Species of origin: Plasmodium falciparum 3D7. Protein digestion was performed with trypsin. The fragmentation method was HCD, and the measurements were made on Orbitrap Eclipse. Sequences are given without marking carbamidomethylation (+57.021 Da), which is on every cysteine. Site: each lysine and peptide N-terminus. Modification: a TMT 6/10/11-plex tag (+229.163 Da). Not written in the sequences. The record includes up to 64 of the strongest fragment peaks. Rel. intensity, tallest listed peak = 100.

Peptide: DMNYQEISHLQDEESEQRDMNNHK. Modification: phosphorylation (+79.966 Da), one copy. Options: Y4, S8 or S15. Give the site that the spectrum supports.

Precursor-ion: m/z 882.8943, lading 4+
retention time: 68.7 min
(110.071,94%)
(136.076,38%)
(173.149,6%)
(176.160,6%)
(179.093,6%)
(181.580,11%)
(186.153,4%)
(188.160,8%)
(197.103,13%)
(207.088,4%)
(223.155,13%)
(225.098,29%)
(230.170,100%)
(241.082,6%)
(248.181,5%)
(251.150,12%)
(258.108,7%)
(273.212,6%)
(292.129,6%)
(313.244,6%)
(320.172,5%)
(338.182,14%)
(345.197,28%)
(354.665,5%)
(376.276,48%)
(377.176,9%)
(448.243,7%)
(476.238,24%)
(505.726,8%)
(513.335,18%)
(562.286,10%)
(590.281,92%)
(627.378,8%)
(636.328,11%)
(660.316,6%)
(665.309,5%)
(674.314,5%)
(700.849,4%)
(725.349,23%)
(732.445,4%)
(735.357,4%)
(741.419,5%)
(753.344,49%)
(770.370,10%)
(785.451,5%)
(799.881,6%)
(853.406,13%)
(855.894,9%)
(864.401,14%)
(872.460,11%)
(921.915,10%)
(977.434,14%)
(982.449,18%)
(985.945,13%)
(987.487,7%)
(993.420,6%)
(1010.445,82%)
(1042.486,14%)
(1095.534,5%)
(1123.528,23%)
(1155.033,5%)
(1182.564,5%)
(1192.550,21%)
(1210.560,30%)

Checked against b9^2 at 674.314 and b8 at 1210.560: S15 fits, no fit for S8. The signal assigned to b4 at 753.344, b6 at 1010.445 and b8 at 1210.560 is compatible with S15 and not with Y4. The position is S15, as in DMNYQEISHLQDEES[+79.9663]EQRDMNNHK.

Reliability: 0.99
Annotated peaks:
intact tag	230.170
H immonium	110.071
b3	590.281
b6	1010.445
b4	753.344
y1	376.276
Y immonium	136.076
b8	1210.560
int. SH	225.098
b1	345.197
b2	476.238
a4	725.349
b7	1123.528
b8-H2O	1192.550
a6	982.449
y2	513.335
y12-H3PO4^2	864.401
int. ISH	338.182
y15-H3PO4^2	1042.486
y14-H3PO4^2	985.945
int. SH-CO	197.103
int. HL-CO	223.155
int. HL	251.150
y8^2	636.328
y5	872.460
a3	562.286
y13-H3PO4^2	921.915
y3	627.378
a2	448.243
y6	987.487
int. QE	258.108
y11-H3PO4^2	799.881
int. YQ	292.129
b6-NH3	993.420
y4	741.419
a8	1182.564
b9-H2O^2	665.309
b9^2	674.314
int. ISH-H2O	320.172
a7	1095.534
int. SH-H2O	207.088
y10-H3PO4^2	735.357
y9^2	700.849